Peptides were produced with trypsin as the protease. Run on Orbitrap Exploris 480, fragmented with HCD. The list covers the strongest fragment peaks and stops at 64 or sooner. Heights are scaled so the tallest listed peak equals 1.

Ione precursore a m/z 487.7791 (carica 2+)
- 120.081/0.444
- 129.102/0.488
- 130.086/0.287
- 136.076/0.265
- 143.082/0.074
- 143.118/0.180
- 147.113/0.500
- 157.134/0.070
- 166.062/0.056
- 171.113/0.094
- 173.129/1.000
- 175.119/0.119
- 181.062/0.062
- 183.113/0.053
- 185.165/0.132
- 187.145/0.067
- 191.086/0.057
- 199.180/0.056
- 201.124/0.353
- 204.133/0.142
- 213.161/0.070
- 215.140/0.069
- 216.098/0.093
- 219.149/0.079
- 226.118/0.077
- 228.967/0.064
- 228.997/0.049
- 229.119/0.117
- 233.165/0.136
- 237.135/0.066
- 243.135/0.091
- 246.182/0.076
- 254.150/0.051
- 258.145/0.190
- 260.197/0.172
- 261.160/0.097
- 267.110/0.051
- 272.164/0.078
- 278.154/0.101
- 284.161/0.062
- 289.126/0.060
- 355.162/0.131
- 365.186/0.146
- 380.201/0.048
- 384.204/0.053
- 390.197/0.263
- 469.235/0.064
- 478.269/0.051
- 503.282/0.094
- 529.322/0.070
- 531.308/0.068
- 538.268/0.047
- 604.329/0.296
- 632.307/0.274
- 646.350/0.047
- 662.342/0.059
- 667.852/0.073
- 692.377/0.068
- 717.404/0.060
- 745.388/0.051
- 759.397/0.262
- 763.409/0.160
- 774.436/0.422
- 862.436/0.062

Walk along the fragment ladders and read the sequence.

Converting the precursor at m/z 487.7791 (2+) to neutral mass gives 973.544 Da.

We read the y series from the C-terminus, starting from water plus a proton (19.018):
y1 147.113: +128.095 = K
y2 204.133: +57.020 = G
y? 390.197: +186.064 = possibly W, or A + D, or E + G (order not shown)
y? 503.282: +113.085 = L/I
y? 604.329: +101.047 = T
y? 717.404: +113.075 = L/I
y? 774.436: +57.032 = G
Going from the last y ion to the whole peptide (MH+): 200.11 = possibly L/I + S, or T + V (order not shown)

In the b series, reading runs from the N-terminus and begins at a proton (1.007):
b2 201.124: +200.117 = possibly L/I + S, or T + V (order not shown)
b3 258.145: +57.021 = G

Putting the steps together: <gap 200.117>GLTL<gap 186.064>GK. This is not a full sequence. Leu and Ile weigh the same, so both are written L.

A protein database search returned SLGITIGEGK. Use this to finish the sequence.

Gap 200.117 -> SL (200.116)
Gap 186.064 -> GE (186.064)
The whole peptide comes to 973.544 Da, against 973.544 measured.

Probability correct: 99%
Annotated peaks:
m/z 129.102: y1-H2O
m/z 130.086: y1-NH3
m/z 147.113: y1
m/z 173.129: a2
m/z 183.113: b2-H2O
m/z 201.124: b2
m/z 204.133: y2
m/z 258.145: b3
m/z 390.197: y4
m/z 503.282: y5
m/z 604.329: y6
m/z 717.404: y7
m/z 774.436: y8